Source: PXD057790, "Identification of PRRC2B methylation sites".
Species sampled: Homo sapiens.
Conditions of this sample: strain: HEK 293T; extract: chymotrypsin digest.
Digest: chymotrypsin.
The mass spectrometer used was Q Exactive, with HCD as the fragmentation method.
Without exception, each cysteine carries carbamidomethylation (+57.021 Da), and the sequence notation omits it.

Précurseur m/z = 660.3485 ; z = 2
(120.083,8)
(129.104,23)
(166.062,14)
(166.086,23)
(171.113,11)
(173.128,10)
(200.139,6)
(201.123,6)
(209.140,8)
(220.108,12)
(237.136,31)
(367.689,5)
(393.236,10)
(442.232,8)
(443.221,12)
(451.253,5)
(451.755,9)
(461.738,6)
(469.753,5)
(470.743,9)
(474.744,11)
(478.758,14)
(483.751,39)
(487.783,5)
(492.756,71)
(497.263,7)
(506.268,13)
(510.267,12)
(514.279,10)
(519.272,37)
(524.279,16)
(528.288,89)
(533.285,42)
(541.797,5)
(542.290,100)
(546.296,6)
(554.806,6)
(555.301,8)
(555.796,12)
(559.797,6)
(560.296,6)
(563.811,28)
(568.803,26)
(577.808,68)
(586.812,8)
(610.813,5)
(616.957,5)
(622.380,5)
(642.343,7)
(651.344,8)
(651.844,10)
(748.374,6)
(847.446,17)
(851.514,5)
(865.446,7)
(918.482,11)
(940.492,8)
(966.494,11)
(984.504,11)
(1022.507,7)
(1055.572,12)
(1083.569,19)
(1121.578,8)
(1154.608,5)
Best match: VHRKTCTTVAF
Chance of being right: 0.99
Chemical formula: C57H94N18O16S | Theoretical neutral mass: 1318.6816 Da | Mass error: +0.6 ppm | Explained intensity: 53% | Cleavages seen: 8 of 10 | Protein match: Large ribosomal subunit protein eL8 (RPL7A, P62424) | Residues: 194-204 | Neutral mass: 1318.682 Da | Order not shown by the fragments: K4-T5, C6-T7
Peaks accounted for: 166.09 y1, 610.81 y10²⁺, 237.14 b2, 393.24 b3, 622.38 b5, 442.23 b7²⁺, 984.50 b8, 492.76 b8²⁺, 1083.57 b9, 542.29 b9²⁺, 1154.61 b10, 577.81 b10²⁺, 865.45 b7-H2O, 966.49 b8-H2O, 483.75 b8-H2O²⁺, 533.29 b9-H2O²⁺, 568.80 b10-H2O²⁺, 209.14 a2, 1055.57 a9, 651.34 precursor-H2O²⁺, 171.11 internal VA, 173.13 internal TV-CO, 201.12 internal TV, 120.08 immonium F, 651.84 precursor-H2O²⁺+i